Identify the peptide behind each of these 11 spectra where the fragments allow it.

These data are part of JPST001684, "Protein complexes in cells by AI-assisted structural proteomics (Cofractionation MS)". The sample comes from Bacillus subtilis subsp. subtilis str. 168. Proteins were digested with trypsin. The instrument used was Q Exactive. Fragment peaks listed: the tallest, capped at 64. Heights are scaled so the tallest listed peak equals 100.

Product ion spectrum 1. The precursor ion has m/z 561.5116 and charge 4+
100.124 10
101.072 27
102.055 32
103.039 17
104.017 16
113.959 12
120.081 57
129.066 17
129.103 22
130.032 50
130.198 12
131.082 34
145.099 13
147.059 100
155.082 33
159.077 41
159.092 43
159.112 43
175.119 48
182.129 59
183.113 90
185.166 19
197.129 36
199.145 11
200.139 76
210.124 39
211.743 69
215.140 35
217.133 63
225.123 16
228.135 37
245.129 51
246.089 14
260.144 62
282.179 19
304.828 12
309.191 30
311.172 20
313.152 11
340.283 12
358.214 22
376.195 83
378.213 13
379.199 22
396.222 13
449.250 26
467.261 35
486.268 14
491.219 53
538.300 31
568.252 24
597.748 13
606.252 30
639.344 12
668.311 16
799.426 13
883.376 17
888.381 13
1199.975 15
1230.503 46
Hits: not identified

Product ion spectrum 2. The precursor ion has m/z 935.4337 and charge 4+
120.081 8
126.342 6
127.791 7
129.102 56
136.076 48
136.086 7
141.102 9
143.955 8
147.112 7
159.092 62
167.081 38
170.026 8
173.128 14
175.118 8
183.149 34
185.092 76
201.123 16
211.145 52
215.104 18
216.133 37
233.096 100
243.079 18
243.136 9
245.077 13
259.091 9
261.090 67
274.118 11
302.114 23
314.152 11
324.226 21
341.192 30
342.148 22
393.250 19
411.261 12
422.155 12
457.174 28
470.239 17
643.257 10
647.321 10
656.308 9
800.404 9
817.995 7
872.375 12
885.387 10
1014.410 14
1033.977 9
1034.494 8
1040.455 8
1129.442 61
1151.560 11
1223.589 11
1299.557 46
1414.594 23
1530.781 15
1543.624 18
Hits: {"EMVDWYEELVSKYPIISIEDGLDENDWEGHK": 0.90}
Chemical formula: C168H244N38O57S
Explained intensity: 76%
Bond coverage: 13 of 30
Organism: Bacillus subtilis
Cleavage: one end was not made by the enzyme
Residues the ladder does not order: E1-M2, V3-Y13, P14-I16, S17-I18, G21-L22, N25-D26, G29-H30
Peak annotations: 129.102 is y1-H2O | 136.076 is imm Y | 147.112 is y1 | 159.092 is imm W | 173.128 is internal IS-CO | 183.149 is internal PI-CO | 201.123 is internal IS | 211.145 is internal PI | 215.104 is internal VD | 216.133 is internal SK | 233.096 is a2 | 243.079 is b2-H2O | 245.077 is internal ED | 259.091 is internal EE | 261.090 is b2 | 274.118 is internal DW-CO | 302.114 is internal DW | 324.226 is internal PII | 341.192 is y3 | 342.148 is b3-H2O | 411.261 is internal PIIS | 422.155 is internal YEE | 457.174 is b4-H2O | 470.239 is y4 | 643.257 is b5-H2O | 656.308 is y5 | 872.375 is y15^2 | 885.387 is y7 | 1014.410 is y8 | 1033.977 is y18^2 | 1129.442 is y9 | 1299.557 is y11 | 1414.594 is y12 | 1543.624 is y13

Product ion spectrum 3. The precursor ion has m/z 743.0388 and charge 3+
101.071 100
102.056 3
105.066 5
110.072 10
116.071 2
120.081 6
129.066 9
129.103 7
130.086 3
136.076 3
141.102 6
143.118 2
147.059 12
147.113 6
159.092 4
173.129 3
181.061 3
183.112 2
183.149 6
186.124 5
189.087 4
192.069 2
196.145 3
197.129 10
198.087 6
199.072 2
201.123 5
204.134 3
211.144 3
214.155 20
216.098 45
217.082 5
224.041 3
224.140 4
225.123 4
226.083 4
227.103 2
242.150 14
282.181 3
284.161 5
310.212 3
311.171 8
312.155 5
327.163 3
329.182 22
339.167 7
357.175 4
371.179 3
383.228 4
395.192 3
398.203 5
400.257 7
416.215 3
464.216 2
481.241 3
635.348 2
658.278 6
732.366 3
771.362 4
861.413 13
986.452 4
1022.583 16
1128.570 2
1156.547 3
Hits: {"AIRDEFEPIGLNTLN(-nh3)NNGEK": 0.10, "AIRDEFEPIGLNTLNN(-nh3)NGEK": 0.10, "AIRDEFEPIGLNTLNNN(-nh3)GEK": 0.10}
Peak annotations under the best match: 102.056 is imm E | 120.081 is imm F | 129.103 is y1-H2O | 130.086 is y1-NH3 | 147.113 is y1 | 658.278 is y6 | 732.366 is b6 | 771.362 is y7 | 861.413 is b7 | 986.452 is y9 | 1128.570 is b10 | 1156.547 is y11

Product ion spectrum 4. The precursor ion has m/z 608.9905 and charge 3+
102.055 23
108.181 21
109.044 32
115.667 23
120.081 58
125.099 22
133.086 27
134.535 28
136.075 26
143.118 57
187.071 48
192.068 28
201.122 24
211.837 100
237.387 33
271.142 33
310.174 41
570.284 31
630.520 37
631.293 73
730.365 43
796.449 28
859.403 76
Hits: {"DAIQAALLAVEVCAFYK": 0.90}
Organism: Bacillus subtilis
Peak annotations: 102.055 is imm E | 120.081 is imm F | 136.075 is imm Y | 187.071 is b2 | 271.142 is internal QAA | 310.174 is y2 | 570.284 is b6 | 631.293 is y5 | 730.365 is y6 | 796.449 is b8 | 859.403 is y7

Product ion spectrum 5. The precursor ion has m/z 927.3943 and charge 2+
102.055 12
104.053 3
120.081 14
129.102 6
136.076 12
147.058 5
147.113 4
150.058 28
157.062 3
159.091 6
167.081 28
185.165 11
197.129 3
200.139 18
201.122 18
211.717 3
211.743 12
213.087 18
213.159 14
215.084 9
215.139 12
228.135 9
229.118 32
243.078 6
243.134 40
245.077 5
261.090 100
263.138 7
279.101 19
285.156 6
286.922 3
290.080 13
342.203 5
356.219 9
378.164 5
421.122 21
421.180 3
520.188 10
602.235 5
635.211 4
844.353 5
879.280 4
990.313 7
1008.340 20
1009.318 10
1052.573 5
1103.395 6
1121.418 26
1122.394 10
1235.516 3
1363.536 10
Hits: {"C[+71.0371]DMVDDEELLELVEM": 0.90}
Organism: Bacillus subtilis
Peak annotations: 102.055 is imm E | 104.053 is imm M | 147.058 is a1 | 150.058 is y1 | 185.165 is internal LV-CO | 201.122 is internal VE-CO | 213.159 is internal LV | 215.139 is internal EL-CO | 229.118 is internal VE | 243.134 is internal EL | 245.077 is internal DE | 261.090 is y2-H2O | 279.101 is y2 | 290.080 is b2 | 342.203 is internal ELV | 356.219 is internal ELL | 378.164 is y3 | 421.122 is b3 | 520.188 is b4 | 635.211 is b5 | 879.280 is b7 | 990.313 is b8-H2O | 1008.340 is b8 | 1103.395 is b9-H2O | 1121.418 is b9 | 1363.536 is b11

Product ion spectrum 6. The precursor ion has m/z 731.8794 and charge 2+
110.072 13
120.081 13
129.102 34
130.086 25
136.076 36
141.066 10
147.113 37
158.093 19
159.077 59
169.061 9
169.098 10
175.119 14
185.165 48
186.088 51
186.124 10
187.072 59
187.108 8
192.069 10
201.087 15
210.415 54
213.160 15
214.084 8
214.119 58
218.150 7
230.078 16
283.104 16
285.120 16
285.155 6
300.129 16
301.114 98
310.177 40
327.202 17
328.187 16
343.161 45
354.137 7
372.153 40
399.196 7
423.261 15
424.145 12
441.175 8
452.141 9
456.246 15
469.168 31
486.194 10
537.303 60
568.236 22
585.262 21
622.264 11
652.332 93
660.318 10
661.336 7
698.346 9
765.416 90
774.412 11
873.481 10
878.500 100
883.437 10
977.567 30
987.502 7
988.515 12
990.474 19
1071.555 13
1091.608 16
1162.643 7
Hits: {"DANANVILN(deam)NLYK": 0.95}
Chemical formula: C64H103N17O22
Explained intensity: 80%
Bond coverage: 11 of 12
Organism: Bacillus subtilis
Residues the ladder does not order: D1-A2
Peak annotations: 129.102 is y1-H2O | 130.086 is y1-NH3 | 136.076 is imm Y | 147.113 is y1 | 158.093 is internal AN-CO | 159.077 is a2 | 169.061 is b2-H2O | 185.165 is internal VI-CO | 186.088 is internal AN | 186.124 is internal NV-CO | 187.072 is b2 | 213.160 is internal VI | 214.119 is internal NV | 230.078 is internal N(deam)N | 283.104 is b3-H2O | 285.155 is internal ANV | 300.129 is internal NAN | 301.114 is b3 | 310.177 is y2 | 327.202 is internal NVI | 343.161 is internal LN(deam)N | 354.137 is b4-H2O | 372.153 is b4 | 399.196 is internal NANV | 423.261 is y3 | 456.246 is internal ILN(deam)N | 469.168 is b5-NH3 | 486.194 is b5 | 537.303 is y4 | 568.236 is b6-NH3 | 585.262 is b6 | 652.332 is y5 | 698.346 is b7 | 765.416 is y6 | 878.500 is y7 | 977.567 is y8 | 1091.608 is y9 | 1162.643 is y10

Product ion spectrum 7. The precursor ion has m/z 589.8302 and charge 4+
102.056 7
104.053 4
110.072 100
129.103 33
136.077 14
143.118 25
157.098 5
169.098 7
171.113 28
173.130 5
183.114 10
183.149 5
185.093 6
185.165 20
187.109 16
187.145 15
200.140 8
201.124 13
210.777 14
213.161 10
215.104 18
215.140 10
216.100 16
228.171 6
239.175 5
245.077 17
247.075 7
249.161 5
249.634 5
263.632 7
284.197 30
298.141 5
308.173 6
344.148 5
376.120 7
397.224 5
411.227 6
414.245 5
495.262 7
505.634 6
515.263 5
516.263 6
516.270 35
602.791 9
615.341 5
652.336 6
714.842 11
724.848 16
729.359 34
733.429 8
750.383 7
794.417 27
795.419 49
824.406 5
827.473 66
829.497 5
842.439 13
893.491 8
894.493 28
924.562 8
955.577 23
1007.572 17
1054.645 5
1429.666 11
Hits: {"VDGSRVDIPSYLVKPGQTIGVR": 0.90}
Chemical formula: C104H174N30O32
Explained intensity: 22%
Bond coverage: 7 of 21
Organism: Bacillus subtilis
Cleavage: one end was not made by the enzyme
Residues the ladder does not order: V1-D2, G3-R5, V6-D7, P9-L12, P15-R22
Peak annotations: 136.077 is imm Y | 187.109 is a2 | 215.104 is b2 | 414.245 is y8^2 | 505.634 is y14^3 | 515.263 is b5 | 729.359 is b7 | 827.473 is y8 | 842.439 is b8 | 955.577 is y9 | 1054.645 is y10

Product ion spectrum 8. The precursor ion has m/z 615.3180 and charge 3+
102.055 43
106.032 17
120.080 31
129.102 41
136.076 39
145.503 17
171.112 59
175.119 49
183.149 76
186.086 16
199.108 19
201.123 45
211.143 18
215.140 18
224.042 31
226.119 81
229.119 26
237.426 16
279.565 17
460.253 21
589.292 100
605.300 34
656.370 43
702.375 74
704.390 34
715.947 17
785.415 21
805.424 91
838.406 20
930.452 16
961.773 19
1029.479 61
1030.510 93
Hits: {"RGDITIEEDLIEE(me)AAR": 0.35}
Peak annotations: 102.055 is imm E | 175.119 is y1 | 460.253 is y4 | 589.292 is y5 | 656.370 is b6 | 702.375 is y6 | 785.415 is b7 | 1029.479 is b9

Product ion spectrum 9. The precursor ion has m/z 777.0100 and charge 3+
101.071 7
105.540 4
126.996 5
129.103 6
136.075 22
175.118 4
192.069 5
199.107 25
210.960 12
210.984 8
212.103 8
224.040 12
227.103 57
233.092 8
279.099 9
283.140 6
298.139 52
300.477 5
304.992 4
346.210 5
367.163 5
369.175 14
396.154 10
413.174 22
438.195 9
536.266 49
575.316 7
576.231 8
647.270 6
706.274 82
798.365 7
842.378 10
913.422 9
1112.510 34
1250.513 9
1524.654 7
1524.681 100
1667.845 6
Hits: {"YDPEAASAPGSGNPC[+71.0371]HEASAAQK": 0.90}
Organism: Homo sapiens
Peak annotations: 101.071 is imm Q | 129.103 is y1-H2O | 136.075 is imm Y | 279.099 is b2 | 298.139 is internal PEA | 346.210 is y3 | 369.175 is internal PEAA | 575.316 is y6 | 576.231 is b5 | 647.270 is b6 | 798.365 is y16^2 | 1112.510 is y10 | 1524.681 is y15

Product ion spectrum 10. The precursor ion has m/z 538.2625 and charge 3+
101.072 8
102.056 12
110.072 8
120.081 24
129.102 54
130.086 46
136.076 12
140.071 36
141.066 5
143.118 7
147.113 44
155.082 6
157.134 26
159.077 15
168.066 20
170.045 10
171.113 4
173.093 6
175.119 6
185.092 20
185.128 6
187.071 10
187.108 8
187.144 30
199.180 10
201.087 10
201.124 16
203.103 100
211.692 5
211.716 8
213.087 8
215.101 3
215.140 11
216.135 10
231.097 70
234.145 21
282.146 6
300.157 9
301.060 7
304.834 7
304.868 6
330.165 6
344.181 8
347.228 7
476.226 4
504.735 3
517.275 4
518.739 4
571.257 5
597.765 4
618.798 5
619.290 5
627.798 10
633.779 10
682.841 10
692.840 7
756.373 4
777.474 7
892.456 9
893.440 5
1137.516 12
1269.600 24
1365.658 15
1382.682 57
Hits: {"TELINAVAEASELSK, carrying a calcium ion in place of two protons (+37.947 Da) at an undetermined site": 0.90}
Organism: Bacillus subtilis
Peak annotations: 102.056 is imm E | 129.102 is y1-H2O | 130.086 is y1-NH3 | 141.066 is internal AS-H2O | 143.118 is internal AV-CO | 147.113 is y1 | 159.077 is internal AS | 171.113 is internal AV | 201.124 is internal LS | 203.103 is a2 | 213.087 is b2-H2O | 216.135 is y2-H2O | 231.097 is b2 | 234.145 is y2 | 330.165 is internal SEL | 344.181 is b3 | 347.228 is y3 | 682.841 is y13-H2O^2 | 756.373 is y14^2 | 1137.516 is b11 | 1269.600 is y12 | 1365.658 is y13-NH3 | 1382.682 is y13

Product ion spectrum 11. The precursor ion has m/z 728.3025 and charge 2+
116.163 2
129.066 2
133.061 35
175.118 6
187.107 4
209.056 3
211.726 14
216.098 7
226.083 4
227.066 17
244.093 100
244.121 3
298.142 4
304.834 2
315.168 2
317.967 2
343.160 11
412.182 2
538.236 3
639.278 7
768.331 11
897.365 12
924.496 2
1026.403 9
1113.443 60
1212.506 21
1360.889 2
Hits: {"DQVSEEETN(-nh3)HER": 0.70}
Peak annotations: 175.118 is y1 | 187.107 is internal VS | 216.098 is a2 | 226.083 is b2-H2O | 227.066 is b2-NH3 | 244.093 is b2 | 315.168 is a3 | 343.160 is b3 | 412.182 is b4-H2O | 538.236 is y4 | 639.278 is y5 | 768.331 is y6 | 897.365 is y7 | 1026.403 is y8 | 1113.443 is y9 | 1212.506 is y10